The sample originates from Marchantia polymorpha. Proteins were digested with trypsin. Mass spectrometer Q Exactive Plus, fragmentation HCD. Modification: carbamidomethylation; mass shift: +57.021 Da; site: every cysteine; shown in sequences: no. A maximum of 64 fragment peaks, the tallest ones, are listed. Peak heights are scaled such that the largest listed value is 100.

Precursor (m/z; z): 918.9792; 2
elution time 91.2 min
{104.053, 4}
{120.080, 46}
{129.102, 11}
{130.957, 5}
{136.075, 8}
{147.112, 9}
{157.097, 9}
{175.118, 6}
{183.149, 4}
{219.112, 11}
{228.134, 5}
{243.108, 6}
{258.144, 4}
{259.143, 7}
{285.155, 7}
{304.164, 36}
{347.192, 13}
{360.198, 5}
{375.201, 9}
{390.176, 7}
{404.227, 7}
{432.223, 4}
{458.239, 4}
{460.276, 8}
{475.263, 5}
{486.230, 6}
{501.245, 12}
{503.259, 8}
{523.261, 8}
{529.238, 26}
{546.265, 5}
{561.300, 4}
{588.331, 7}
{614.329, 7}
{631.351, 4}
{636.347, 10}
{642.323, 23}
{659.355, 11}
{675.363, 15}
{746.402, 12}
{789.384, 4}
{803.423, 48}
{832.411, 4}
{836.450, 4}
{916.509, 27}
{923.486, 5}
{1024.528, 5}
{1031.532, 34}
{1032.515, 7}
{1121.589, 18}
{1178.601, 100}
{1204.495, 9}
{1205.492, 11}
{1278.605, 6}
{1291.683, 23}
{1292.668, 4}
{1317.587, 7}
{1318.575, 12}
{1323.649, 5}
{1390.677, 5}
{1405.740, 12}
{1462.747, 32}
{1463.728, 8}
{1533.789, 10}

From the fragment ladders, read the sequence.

For the precursor at m/z 918.9792 in charge state 2+, the neutral mass is 1835.944 Da.

y-ion ladder, read starting at the C-terminus, from H2O plus a proton (19.018):
y1 147.112: +128.094 = K
y3 347.192: +200.080 = a gap consistent with A + E
y4 460.276: +113.084 = L/I
y5 588.331: +128.055 = Q
y6 675.363: +87.032 = S
y7 746.402: +71.039 = A
y8 803.423: +57.021 = G
y9 916.509: +113.086 = L/I
y10 1031.532: +115.023 = D
y11 1178.601: +147.069 = F
y12 1291.683: +113.082 = L/I
y13 1405.740: +114.057 = N
y14 1462.747: +57.007 = G
y15 1533.789: +71.042 = A
The whole peptide (MH+) lies 303.16 above the last y ion, matching a gap consistent with F + R

Reading the b ions from the N-terminus, with a proton (1.007) as the start:
b? 157.097: +156.090 = a gap consistent with R, or G + V
b? 304.164: +147.067 = F
b? 375.201: +71.037 = A
b? 432.223: +57.022 = G
b? 546.265: +114.042 = N
b? 659.355: +113.090 = L/I

These steps get as far as [156.090 Da]FAGNLFDLGASQL[200.080 Da]K, leaving the gaps open. Leu and Ile weigh the same, so both are written L.

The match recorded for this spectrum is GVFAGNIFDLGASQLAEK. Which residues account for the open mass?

- GV: calculated 156.090, observed 156.090
- AE: calculated 200.080, observed 200.080
Whole peptide: calculated 1835.942 Da, measured 1835.944.

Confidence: secure
Marked peaks: F immonium (120.08); a2 (129.10); y1 (147.11); b2 (157.10); internal FA (219.11); internal NI (228.13); internal AGN (243.11); y2-H2O (258.14); internal GNI (285.16); b3 (304.16); y3 (347.19); b4 (375.20); internal FAGN (390.18); a5 (404.23); b5 (432.22); y4 (460.28); b6-NH3 (529.24); b6 (546.27); y5 (588.33); a7 (631.35); b7-NH3 (642.32); b7 (659.36); y6 (675.36); y7 (746.40); b8-NH3 (789.38); y8 (803.42); y16-NH3 2+ (832.41); y9 (916.51); y10 (1031.53); y11 (1178.60); y12 (1291.68); y13 (1405.74); y14 (1462.75); y15 (1533.79)